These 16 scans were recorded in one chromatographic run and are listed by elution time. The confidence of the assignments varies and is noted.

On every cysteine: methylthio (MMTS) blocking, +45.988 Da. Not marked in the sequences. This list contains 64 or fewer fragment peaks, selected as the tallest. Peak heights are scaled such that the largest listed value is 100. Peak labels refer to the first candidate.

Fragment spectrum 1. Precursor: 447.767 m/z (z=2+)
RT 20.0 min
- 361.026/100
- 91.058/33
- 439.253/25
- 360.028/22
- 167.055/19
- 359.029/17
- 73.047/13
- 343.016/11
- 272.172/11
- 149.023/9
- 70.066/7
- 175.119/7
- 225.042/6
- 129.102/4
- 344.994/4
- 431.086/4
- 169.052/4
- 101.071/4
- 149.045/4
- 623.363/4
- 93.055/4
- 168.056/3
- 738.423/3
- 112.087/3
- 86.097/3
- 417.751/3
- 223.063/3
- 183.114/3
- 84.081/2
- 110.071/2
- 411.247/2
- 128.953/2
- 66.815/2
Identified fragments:
- 175.12: y1 +R
- 272.17: y2 +P
- 623.36: b5
- 411.25: y3-NH3
- 183.11: a2
- 439.25: p-NH3^2
- 70.07: immonium P
- 84.08: immonium K-NH3
- 101.07: immonium Q
- 112.09: immonium R-NH3
First choice: [Gln->pyro-Glu]-QVQKRPR (0.30)
Measured neutral mass: 893.519 Da

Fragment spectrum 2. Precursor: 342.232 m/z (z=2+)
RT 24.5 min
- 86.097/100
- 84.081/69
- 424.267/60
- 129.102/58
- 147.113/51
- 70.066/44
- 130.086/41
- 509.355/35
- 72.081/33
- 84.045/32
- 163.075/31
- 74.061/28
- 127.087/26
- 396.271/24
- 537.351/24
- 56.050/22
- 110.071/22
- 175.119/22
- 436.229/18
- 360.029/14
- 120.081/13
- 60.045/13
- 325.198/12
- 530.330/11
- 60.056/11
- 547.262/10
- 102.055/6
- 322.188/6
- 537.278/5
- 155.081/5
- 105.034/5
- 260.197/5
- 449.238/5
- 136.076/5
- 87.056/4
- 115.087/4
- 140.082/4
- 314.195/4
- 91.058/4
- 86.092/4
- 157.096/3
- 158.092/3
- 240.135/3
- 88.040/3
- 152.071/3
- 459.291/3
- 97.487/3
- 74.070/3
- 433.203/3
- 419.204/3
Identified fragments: none made
First choice: no reliable match
Measured neutral mass: 682.449 Da

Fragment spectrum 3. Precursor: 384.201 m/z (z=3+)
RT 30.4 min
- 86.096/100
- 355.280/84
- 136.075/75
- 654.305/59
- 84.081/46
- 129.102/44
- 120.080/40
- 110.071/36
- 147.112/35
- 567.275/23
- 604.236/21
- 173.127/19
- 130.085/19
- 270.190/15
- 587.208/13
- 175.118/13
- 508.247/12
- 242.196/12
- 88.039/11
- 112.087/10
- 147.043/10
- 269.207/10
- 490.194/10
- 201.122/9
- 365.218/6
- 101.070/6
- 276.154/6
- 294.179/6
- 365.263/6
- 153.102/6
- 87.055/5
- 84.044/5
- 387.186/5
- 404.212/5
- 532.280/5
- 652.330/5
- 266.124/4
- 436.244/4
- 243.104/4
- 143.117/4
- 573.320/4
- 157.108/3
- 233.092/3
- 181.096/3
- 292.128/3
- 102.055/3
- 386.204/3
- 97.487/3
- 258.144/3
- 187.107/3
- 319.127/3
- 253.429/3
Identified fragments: none made
First choice: no reliable match
Measured neutral mass: 1149.581 Da

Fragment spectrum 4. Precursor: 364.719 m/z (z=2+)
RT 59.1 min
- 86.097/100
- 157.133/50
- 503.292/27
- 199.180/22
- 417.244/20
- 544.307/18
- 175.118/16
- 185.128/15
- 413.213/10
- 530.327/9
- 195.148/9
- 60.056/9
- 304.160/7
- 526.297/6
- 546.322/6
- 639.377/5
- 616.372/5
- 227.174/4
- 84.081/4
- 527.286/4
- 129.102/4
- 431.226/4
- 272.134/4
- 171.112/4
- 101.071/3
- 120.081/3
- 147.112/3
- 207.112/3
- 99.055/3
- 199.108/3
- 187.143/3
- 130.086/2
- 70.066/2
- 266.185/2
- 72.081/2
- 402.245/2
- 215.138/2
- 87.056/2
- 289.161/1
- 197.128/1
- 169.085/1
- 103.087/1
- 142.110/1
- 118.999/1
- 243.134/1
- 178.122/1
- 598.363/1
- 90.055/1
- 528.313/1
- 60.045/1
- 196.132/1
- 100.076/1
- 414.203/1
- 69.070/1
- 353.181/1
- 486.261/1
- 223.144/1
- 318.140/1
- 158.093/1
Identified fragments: none made
First choice: no peptide assigned
Measured neutral mass: 727.423 Da

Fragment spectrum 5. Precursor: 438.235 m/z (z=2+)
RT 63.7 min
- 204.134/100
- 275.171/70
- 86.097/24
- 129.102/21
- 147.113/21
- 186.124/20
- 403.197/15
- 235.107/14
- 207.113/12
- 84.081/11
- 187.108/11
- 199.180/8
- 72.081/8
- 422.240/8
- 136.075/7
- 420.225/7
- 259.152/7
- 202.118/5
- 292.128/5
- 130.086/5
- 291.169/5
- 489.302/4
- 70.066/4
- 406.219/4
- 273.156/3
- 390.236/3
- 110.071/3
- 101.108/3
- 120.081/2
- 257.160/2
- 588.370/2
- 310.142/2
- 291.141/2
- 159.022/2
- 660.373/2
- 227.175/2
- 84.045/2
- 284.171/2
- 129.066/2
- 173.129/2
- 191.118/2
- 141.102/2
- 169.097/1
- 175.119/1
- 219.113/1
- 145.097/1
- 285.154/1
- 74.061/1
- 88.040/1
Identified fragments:
- 147.11: y1 +K
- 204.13: y2 +G
- 275.17: y3 +A
- 489.30: y5 +IT
- 129.10: y1-H2O
- 130.09: y1-NH3
- 186.12: y2-H2O
- 187.11: y2-NH3
- 257.16: y3-H2O
- 129.07: int. AG
- 74.06: immonium T
- 84.05: immonium E-H2O
- 84.08: immonium K-NH3
- 86.10: immonium L/I
- 101.11: immonium K
First choice: AWEITAGK (0.45)
Measured neutral mass: 874.455 Da

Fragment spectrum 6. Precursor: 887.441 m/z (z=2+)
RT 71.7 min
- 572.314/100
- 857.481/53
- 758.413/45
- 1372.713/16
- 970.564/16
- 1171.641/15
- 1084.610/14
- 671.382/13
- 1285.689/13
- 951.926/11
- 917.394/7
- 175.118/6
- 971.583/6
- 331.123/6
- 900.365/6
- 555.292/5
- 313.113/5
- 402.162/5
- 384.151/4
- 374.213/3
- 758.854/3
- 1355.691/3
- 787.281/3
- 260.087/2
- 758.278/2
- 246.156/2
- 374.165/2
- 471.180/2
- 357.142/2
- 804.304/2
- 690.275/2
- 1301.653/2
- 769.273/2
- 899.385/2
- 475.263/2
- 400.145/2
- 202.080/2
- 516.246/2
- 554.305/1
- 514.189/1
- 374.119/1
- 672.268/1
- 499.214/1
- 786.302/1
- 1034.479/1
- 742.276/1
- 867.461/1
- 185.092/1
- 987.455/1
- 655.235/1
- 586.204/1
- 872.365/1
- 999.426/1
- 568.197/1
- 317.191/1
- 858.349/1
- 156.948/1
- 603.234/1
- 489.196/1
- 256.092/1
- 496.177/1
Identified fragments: none made
First choice: not identified
Measured neutral mass: 1772.867 Da

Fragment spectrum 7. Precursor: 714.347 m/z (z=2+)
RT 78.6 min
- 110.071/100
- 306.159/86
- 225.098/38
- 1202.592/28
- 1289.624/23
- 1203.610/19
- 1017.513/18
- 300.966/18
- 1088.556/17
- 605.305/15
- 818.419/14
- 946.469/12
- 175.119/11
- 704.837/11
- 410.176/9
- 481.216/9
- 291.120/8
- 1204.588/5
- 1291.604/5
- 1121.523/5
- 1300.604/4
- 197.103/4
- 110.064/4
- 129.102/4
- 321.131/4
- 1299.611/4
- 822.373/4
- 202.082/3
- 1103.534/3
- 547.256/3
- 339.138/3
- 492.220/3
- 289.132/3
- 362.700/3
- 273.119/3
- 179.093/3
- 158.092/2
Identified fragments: none made
First choice: unknown
Measured neutral mass: 1426.679 Da

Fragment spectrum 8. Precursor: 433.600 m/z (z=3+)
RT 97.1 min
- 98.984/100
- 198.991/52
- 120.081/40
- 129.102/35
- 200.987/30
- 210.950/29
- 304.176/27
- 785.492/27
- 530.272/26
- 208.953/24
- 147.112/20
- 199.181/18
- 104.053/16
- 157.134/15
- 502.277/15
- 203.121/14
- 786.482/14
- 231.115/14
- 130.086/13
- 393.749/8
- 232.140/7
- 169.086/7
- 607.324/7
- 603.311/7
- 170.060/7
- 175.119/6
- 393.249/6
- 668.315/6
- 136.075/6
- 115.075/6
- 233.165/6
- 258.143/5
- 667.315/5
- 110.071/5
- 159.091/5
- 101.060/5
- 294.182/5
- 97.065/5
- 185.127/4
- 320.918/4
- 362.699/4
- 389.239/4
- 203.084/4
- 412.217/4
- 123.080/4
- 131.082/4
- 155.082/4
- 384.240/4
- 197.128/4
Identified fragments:
- 147.11: y1 +K
- 294.18: y2 +F
- 393.25: y3 +V
- 197.13: y3^2
- 786.48: y7
- 393.75: y7^2
- 129.10: y1-H2O
- 130.09: y1-NH3
- 120.08: immonium F
First choice: SPKLSAPPKVFK (0.40)
Measured neutral mass: 1297.778 Da

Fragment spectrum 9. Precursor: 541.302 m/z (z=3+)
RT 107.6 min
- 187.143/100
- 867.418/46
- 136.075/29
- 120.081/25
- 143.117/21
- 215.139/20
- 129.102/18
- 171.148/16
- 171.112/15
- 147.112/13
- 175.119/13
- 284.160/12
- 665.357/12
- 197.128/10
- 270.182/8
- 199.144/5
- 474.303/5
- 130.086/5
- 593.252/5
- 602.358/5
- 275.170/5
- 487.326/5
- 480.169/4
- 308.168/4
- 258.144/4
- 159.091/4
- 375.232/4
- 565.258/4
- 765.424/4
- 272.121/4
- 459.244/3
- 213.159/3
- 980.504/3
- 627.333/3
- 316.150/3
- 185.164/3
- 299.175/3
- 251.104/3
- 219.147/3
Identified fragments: none made
First choice: no confident match
Measured neutral mass: 1620.884 Da

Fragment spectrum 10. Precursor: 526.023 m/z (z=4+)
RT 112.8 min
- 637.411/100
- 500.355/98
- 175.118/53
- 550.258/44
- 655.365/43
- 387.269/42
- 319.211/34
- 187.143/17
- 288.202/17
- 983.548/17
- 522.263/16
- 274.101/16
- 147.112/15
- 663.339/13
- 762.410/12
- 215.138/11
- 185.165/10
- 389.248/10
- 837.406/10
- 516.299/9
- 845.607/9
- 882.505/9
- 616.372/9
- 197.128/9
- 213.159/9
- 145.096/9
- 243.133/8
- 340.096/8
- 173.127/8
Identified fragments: none made
First choice: no reliable match
Measured neutral mass: 2100.063 Da

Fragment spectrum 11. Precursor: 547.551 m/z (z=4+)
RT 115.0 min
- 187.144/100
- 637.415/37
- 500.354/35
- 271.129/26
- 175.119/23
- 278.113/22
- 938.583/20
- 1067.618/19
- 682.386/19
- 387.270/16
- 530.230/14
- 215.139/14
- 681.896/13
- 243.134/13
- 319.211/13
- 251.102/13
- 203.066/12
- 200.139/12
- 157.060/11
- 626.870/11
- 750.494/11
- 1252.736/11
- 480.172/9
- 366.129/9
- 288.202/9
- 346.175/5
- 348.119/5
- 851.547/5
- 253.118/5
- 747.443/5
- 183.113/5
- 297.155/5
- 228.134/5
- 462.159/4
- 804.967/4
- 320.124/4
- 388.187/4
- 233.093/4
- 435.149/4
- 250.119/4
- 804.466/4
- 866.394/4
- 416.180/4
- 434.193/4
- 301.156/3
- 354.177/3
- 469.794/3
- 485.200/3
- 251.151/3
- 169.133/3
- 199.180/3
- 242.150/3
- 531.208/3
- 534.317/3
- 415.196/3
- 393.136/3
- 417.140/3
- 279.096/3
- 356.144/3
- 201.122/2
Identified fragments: none made
First choice: none found
Measured neutral mass: 2186.175 Da

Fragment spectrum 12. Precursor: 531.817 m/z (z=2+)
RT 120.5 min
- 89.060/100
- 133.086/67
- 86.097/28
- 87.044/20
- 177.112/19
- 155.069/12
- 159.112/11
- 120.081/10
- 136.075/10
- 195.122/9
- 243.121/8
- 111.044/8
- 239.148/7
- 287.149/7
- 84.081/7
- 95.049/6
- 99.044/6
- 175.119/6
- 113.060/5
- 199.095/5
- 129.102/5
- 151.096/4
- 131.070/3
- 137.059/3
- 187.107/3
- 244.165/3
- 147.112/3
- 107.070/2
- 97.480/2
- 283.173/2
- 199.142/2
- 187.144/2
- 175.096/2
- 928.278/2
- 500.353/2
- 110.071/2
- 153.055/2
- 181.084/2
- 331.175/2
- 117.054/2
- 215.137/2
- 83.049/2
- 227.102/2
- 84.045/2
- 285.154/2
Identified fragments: none made
First choice: no confident match
Measured neutral mass: 1061.619 Da

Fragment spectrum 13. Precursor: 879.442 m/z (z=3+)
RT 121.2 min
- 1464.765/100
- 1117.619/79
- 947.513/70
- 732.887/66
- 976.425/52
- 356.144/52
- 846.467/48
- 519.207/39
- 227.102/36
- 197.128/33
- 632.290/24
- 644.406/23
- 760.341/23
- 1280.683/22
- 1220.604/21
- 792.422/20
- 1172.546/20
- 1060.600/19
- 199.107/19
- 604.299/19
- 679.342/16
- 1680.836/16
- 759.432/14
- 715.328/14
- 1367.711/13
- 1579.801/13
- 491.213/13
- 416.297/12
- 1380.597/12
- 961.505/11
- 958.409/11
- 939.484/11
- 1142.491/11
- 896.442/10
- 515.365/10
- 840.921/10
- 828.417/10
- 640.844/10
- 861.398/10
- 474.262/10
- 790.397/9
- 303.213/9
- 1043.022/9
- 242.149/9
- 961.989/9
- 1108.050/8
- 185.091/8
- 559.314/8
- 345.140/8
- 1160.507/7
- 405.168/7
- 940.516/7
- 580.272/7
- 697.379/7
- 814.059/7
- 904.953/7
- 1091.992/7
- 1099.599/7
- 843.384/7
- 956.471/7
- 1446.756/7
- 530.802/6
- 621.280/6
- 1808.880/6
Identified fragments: none made
First choice: none found
Measured neutral mass: 2635.304 Da

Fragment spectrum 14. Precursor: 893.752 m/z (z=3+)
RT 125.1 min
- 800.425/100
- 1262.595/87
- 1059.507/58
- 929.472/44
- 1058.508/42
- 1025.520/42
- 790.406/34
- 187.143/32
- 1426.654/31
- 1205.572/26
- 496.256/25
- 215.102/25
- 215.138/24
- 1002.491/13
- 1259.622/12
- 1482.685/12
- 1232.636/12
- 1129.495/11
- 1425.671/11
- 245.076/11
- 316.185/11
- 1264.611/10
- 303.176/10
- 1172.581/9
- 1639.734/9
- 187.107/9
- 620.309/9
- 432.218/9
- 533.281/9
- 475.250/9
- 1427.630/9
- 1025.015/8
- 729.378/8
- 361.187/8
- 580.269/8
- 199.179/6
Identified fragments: none made
First choice: unknown
Measured neutral mass: 2678.234 Da

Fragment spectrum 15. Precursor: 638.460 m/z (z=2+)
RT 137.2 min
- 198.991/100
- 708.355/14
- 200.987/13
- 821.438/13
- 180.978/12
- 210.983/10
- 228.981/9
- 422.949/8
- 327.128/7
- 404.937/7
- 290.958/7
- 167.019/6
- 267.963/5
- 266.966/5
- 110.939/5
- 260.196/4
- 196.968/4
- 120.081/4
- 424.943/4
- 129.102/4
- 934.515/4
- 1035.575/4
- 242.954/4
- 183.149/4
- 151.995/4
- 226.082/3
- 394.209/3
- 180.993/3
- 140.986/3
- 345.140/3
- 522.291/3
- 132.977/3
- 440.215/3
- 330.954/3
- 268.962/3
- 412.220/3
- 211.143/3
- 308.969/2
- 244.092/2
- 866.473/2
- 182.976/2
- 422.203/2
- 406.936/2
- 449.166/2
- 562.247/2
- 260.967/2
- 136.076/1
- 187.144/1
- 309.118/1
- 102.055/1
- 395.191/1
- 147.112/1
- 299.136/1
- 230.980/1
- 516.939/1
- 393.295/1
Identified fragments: none made
First choice: none found
Measured neutral mass: 1274.905 Da

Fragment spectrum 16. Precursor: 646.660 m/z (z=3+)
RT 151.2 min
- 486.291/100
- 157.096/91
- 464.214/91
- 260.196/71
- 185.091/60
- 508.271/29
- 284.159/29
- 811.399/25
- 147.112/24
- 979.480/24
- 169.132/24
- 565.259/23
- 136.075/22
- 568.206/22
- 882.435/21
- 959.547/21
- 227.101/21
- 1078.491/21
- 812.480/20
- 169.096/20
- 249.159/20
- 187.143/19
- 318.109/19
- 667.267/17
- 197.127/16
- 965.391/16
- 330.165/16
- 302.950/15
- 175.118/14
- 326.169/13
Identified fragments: none made
First choice: unidentified
Measured neutral mass: 1936.958 Da

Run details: Sample: Saccharomyces cerevisiae. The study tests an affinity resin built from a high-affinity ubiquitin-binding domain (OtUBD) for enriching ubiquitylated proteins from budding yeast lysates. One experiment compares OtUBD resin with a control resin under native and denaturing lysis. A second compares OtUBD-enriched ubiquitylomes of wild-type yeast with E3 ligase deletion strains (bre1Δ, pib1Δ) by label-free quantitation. Conditions of this sample: material: whole cell lysate, affinity pulldown eluate; medium: YPD; time: mid-exponential phase. The proteins were cleaved with trypsin. The instrument in this experiment was Q Exactive.